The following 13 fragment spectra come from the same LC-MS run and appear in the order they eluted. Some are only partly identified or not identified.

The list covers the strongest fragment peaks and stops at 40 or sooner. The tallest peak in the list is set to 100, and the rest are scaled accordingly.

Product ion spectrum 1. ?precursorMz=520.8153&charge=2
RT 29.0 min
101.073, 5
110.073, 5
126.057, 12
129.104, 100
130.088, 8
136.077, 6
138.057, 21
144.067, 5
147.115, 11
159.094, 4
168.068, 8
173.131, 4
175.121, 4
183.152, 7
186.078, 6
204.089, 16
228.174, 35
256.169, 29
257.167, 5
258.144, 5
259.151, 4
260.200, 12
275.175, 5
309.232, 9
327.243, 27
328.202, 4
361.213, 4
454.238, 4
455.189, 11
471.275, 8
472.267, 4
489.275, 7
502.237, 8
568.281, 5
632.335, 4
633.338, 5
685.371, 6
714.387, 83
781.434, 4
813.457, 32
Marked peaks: Q immonium = 101.073 | y1-H2O+ = 129.104 | y1-NH3+ = 130.088 | y1+ = 147.115 | b2+ = 228.174 | y2+ = 260.200 | b3-H2O+ = 309.232 | b3+ = 327.243 | y4+ = 489.275 | int(PQNDL) = 568.281 | y6+ = 714.387 | b7+ = 781.434 | y7+ = 813.457
Possible sequences: {"VKVPQNDLK": "very strong"}
PTMs: none | Theoretical neutral mass: 1039.6026 Da | Share of listed intensity explained: 62%

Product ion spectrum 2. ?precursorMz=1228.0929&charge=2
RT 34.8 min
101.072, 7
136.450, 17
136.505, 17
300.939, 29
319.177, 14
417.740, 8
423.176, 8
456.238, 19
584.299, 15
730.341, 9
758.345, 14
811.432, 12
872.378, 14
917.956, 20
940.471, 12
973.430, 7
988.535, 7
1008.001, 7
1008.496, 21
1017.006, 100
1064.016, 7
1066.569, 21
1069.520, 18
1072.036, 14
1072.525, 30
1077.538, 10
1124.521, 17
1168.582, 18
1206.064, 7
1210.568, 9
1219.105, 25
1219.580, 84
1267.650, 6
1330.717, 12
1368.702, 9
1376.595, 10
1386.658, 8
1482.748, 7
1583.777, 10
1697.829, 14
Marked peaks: Q immonium = 101.072 | y3+ = 319.177 | b3+ = 423.176 | y4+ = 456.238 | y5+ = 584.299 | b13++ = 758.345 | y7+ = 811.432 | b7+ = 872.378 | y16++ = 917.956 | y8+ = 940.471 | b8+ = 973.430 | y18-H2O++ = 1008.001 | y18-NH3++ = 1008.496 | y18++ = 1017.006 | y9+ = 1069.520 | y19-H2O++ = 1072.036 | y19-NH3++ = 1072.525 | y10+ = 1168.582 | parent-H2O++ = 1219.105 | parent-NH3++ = 1219.580 | y11+ = 1267.650 | y12+ = 1368.702 | b12+ = 1386.658 | y13+ = 1482.748 | y14+ = 1583.777 | y15+ = 1697.829
Possible sequences: {"MYQPTHNTNTVVEENIQHSGR": "very strong"}
PTMs: none | Theoretical neutral mass: 2454.1346 Da | Share of listed intensity explained: 74%

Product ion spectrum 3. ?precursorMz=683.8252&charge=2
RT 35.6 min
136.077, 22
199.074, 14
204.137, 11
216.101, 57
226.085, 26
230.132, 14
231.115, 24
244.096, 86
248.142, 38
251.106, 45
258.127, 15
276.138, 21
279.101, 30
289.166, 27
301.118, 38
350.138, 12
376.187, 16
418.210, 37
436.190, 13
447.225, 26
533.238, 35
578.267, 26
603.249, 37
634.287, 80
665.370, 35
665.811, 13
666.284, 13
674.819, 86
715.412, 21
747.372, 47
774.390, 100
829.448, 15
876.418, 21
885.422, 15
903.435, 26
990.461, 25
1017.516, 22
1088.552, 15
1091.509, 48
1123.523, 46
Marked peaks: Y immonium = 136.077 | a2+ = 251.106 | b2+ = 279.101 | b3+ = 350.138 | parent-H2O++ = 674.819 | y6+ = 715.412 | y7+ = 829.448 | y9+ = 1017.516 | y10+ = 1088.552
Possible sequences: {"DYAGMNPDDIKK": "strong"}
PTMs: none | Theoretical neutral mass: 1365.6235 Da | Share of listed intensity explained: 21%
Apparently also in the isolation window: NEGYEPVMAGDGK/2 at m/z 683.81, with y2+ = 204.137 | b2+ = 244.096 | b3+ = 301.118 | y4+ = 376.187 | y5+ = 447.225 | y6+ = 578.267 | y8+ = 774.390 | y9+ = 903.435 | y11+ = 1123.523

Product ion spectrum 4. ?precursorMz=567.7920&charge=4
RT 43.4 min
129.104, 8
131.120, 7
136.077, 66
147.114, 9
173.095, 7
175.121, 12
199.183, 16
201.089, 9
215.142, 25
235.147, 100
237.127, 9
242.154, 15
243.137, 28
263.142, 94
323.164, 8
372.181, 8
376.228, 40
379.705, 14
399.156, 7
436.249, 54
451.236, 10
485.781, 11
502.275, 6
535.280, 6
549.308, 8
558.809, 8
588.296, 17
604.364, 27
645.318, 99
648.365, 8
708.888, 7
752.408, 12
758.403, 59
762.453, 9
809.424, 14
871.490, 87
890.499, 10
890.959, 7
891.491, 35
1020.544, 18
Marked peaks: y1-H2O+ = 129.104 | Y immonium = 136.077 | y1+ = 147.114 | a2+ = 173.095 | b2+ = 201.089 | y6-NH3++ = 379.705 | y7-NH3++ = 436.249 | y12++ = 708.888 | y13++ = 752.408 | y14++ = 809.424 | y7-NH3+ = 871.490 | y15++ = 890.959
Possible sequences: {"EAVSTYNSGDLDKIYHQTVK": "strong"}
PTMs: none | Theoretical neutral mass: 2267.1070 Da | Share of listed intensity explained: 29%
Apparently also in the isolation window: IEELLDTTAK/2 at m/z 566.82, with b2+ = 243.137 | b3+ = 372.181 | y5+ = 535.280 | y6+ = 648.365 | y8+ = 890.499

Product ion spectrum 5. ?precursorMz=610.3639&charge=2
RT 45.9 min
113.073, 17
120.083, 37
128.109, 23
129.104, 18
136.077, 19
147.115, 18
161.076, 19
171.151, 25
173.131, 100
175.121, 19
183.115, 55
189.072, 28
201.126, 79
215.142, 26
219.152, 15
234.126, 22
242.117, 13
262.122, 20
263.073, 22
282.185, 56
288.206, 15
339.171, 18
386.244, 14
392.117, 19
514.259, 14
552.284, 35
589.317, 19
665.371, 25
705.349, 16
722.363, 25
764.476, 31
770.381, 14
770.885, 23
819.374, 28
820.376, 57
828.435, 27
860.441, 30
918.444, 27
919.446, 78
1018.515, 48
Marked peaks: F immonium = 120.083 | y1-H2O+ = 129.104 | y1+ = 147.115 | a2+ = 215.142 | b3-H2O+ = 339.171 | y7+ = 764.476
Possible sequences: {"ELNVAALSFKK": "weak"}

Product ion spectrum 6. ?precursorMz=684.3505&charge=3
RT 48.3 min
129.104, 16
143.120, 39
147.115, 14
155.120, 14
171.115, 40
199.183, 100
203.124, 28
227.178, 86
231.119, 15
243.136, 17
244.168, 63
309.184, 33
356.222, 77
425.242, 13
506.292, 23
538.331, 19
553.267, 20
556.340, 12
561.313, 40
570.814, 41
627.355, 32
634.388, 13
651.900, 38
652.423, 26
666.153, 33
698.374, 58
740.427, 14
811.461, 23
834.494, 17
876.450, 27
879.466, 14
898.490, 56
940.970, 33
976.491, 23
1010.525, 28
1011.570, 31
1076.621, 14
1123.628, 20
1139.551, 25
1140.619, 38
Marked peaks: y1-H2O+ = 129.104 | a2+ = 143.120 | y1+ = 147.115 | b2+ = 171.115 | y16++ = 876.450 | y17++ = 940.970 | y18++ = 976.491
Possible sequences: {"VAEGDTIFVEKLDATEGEK": "weak"}
Apparently also in the isolation window: LLELSIHGM(ox)LPK/2 at m/z 683.90, with b2+ = 227.178 | y2+ = 244.168 | b3+ = 356.222 | b5+ = 556.340 | y5+ = 561.313 | y6+ = 698.374 | y7+ = 811.461 | y8+ = 898.490 | b10+ = 1123.628 | y10+ = 1140.619

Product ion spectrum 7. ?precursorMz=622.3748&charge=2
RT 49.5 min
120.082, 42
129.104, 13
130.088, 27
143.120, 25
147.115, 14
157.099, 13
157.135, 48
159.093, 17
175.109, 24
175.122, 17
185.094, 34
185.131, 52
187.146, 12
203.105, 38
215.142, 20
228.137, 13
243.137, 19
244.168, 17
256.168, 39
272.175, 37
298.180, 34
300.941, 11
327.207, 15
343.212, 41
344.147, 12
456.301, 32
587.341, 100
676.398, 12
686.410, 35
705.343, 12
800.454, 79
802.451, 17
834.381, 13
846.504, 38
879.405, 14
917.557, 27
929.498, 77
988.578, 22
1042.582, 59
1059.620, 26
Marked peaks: y1-H2O+ = 129.104 | y1-NH3+ = 130.088 | y1+ = 147.115 | a2+ = 157.135 | b2+ = 185.131 | b3+ = 256.168 | b4+ = 327.207 | y6+ = 676.398 | y8+ = 846.504 | y10+ = 988.578 | y11-NH3+ = 1042.582 | y11+ = 1059.620
Possible sequences: {"ALAAAGLEVTSIK": "very strong"}
PTMs: none | Theoretical neutral mass: 1242.7184 Da | Share of listed intensity explained: 30%
Apparently also in the isolation window: TTLENVMLAPR/2 at m/z 622.85, with y1+ = 175.122 | b2+ = 203.105 | y2+ = 272.175 | y3+ = 343.212 | y4+ = 456.301 | y5+ = 587.341 | y6+ = 686.410 | y7+ = 800.454 | y8+ = 929.498

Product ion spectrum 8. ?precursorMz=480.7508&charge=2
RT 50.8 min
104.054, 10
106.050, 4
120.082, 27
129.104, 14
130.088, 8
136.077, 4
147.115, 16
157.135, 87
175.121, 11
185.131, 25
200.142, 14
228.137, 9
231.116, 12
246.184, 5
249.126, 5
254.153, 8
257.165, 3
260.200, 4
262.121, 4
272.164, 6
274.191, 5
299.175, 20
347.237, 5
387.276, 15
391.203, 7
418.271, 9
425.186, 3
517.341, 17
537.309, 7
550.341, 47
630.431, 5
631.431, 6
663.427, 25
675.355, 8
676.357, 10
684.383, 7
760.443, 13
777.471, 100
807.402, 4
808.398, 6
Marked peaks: F immonium = 120.082 | y1-H2O+ = 129.104 | y1-NH3+ = 130.088 | Y immonium = 136.077 | y1+ = 147.115 | a2+ = 249.126 | y2+ = 260.200 | y4+ = 537.309 | y5+ = 684.383
Possible sequences: {"EFFNYLK": "strong"}
PTMs: none | Theoretical neutral mass: 959.4753 Da | Share of listed intensity explained: 15%

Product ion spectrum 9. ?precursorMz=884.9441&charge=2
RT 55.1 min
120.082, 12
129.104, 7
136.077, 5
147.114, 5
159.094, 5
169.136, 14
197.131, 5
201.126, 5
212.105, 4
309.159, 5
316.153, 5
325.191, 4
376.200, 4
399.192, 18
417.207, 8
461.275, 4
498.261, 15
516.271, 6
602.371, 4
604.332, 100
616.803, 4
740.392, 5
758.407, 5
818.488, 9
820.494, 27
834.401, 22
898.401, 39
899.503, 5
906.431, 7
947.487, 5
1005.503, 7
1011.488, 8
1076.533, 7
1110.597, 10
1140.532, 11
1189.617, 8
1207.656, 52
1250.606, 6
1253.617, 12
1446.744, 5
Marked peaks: Y immonium = 136.077 | b3+ = 316.153 | b4-H2O+ = 399.192 | b4+ = 417.207 | b5-H2O+ = 498.261 | b5+ = 516.271 | b7-H2O+ = 740.392 | b7+ = 758.407 | y7-CH4SO+ = 834.401 | y7+ = 898.401 | y8-CH4SO+ = 947.487 | y8+ = 1011.488 | y9-CH4SO+ = 1076.533 | y9+ = 1140.532 | y10-CH4SO+ = 1189.617 | y10+ = 1253.617
Possible sequences: {"SDLTVIEIPYGQM(ox)MR": "weak", "SDLTVIEIPYGQMM(ox)R": "weak"}
These differ only in where the modification sits.
Apparently also in the isolation window: TSM(ox)DKLDVVTSGPVPPNPAELLGSGR/3 at m/z 885.13, with y4+ = 376.200 | y6+ = 602.371 | y9+ = 899.503 | b8+ = 906.431 | b9+ = 1005.503 | y11+ = 1110.597 | y12+ = 1207.656 | b12+ = 1250.606

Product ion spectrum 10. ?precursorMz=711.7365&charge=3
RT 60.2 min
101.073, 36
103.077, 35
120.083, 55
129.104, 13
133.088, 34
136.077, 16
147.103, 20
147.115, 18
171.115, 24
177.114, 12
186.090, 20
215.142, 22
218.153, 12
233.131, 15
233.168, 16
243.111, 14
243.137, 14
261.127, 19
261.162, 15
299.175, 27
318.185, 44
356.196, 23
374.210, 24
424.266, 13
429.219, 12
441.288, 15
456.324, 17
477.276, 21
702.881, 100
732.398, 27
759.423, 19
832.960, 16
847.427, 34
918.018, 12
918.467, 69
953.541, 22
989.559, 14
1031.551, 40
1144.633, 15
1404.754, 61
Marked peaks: Q immonium = 101.073 | F immonium = 120.083 | y1-H2O+ = 129.104 | Y immonium = 136.077 | y1+ = 147.115 | b2+ = 171.115 | int(GQ) = 186.090 | y2+ = 218.153 | int(PY-CO) = 233.131 | int(IF-CO) = 233.168 | int(GQG) = 243.111 | int(PY) = 261.127 | int(IF) = 261.162 | b3+ = 299.175 | int(GIF) = 318.185 | b4+ = 356.196 | int(LPY) = 374.210 | y13++ = 702.881 | y7+ = 732.398 | y14++ = 759.423 | y15++ = 832.960 | y8+ = 847.427 | y17++ = 918.018 | y9+ = 918.467 | b9+ = 989.559 | y10+ = 1031.551 | y11+ = 1144.633 | y13+ = 1404.754
Possible sequences: {"IGQGIFLPYLLADGDDKVAK": "very strong"}
PTMs: none | Theoretical neutral mass: 2132.1518 Da | Share of listed intensity explained: 77%

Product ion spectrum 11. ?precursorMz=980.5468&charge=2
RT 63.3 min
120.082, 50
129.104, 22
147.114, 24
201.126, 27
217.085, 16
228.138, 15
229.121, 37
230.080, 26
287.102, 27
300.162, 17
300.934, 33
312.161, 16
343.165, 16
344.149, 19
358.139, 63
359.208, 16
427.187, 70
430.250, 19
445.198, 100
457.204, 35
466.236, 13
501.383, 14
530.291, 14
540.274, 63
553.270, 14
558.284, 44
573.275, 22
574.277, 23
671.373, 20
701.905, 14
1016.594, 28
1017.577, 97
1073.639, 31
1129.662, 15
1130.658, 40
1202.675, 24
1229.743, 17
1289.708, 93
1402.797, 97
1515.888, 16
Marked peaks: y1-H2O+ = 129.104 | y1+ = 147.114 | a2+ = 201.126 | int(DT) = 217.085 | b2+ = 229.121 | b3+ = 344.149 | b4-H2O+ = 427.187 | b4+ = 445.198 | y4+ = 501.383 | a5+ = 530.291 | b5-H2O+ = 540.274 | b5+ = 558.284 | b6+ = 671.373 | y12++ = 701.905 | y9+ = 1073.639 | y10+ = 1202.675 | y11+ = 1289.708 | y12+ = 1402.797 | y13+ = 1515.888
Possible sequences: {"DLDTILSETDIQDLLKK": "strong"}
PTMs: none | Theoretical neutral mass: 1959.0412 Da | Share of listed intensity explained: 55%

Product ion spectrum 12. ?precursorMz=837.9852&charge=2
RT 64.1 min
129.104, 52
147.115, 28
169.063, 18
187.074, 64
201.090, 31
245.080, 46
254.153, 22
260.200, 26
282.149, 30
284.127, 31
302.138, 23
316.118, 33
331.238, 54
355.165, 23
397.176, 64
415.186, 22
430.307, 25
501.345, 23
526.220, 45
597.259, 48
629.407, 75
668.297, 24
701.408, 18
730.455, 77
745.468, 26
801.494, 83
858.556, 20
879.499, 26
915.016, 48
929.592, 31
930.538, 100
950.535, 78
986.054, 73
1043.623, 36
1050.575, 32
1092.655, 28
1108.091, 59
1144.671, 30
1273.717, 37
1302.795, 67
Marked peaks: b2+ = 201.090 | b3-H2O+ = 284.127 | b3+ = 302.138 | b4-H2O+ = 355.165 | y7+ = 745.468 | y8+ = 858.556 | y9+ = 929.592 | y10+ = 1092.655 | y12+ = 1302.795
Possible sequences: {"AETAPLYALSAISVLR": "strong"}
PTMs: none | Theoretical neutral mass: 1673.9352 Da | Share of listed intensity explained: 17%
Apparently also in the isolation window: EGLDEAAANELKETLEATGAAVALK/3 at m/z 838.78, with y1+ = 147.115 | b2+ = 187.074 | y2+ = 260.200 | y3+ = 331.238 | b4+ = 415.186 | y4+ = 430.307 | y5+ = 501.345 | y7+ = 629.407 | y8+ = 730.455 | y9+ = 801.494 | y10+ = 930.538 | y11+ = 1043.623 | y12+ = 1144.671 | y13+ = 1273.717

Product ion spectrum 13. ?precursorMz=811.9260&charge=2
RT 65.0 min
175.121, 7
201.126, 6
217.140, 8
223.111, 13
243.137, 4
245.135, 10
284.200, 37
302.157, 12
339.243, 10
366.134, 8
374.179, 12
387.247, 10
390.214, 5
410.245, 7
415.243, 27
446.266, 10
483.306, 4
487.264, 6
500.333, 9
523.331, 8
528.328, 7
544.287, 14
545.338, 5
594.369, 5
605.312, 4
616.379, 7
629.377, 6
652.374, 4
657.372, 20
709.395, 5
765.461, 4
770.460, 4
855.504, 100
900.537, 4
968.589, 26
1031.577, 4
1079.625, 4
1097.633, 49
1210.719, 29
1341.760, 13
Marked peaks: y1+ = 175.121 | a2+ = 201.126 | y3+ = 390.214 | y5+ = 616.379 | y8+ = 900.537 | y9+ = 1031.577
Possible sequences: {"DLESFMNGLIISQR": "strong"}
PTMs: none | Theoretical neutral mass: 1621.8134 Da | Share of listed intensity explained: 6%

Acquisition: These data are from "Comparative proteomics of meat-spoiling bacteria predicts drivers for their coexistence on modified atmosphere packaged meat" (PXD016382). Experimental condition: material: bacterial cells; medium: meat simulation medium; time: exponential growth phase. The proteins had been digested by trypsin. Measured on Q Exactive HF-X (HCD).